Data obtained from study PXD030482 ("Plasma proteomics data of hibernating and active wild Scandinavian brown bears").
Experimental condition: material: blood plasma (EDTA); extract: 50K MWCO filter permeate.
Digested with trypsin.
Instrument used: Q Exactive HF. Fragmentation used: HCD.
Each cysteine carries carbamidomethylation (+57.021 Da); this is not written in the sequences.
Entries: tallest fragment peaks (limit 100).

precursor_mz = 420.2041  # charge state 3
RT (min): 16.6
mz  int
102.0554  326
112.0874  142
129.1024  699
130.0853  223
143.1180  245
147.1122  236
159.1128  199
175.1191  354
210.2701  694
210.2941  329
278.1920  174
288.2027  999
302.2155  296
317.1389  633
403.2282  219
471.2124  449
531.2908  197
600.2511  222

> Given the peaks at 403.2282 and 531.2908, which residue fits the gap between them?
The gap amounts to 128.0626; the matching residue is glutamine (Q) at residue mass 128.0586.

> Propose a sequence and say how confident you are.
1. RCPGEQQDIR: confident

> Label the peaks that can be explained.
imm. E	102.0554
imm. R-NH3	112.0874
y(1)	175.1191
y(2)	288.2027
b(2)	317.1389
y(3)	403.2282
b(4)	471.2124
y(4)	531.2908
b(5)	600.2511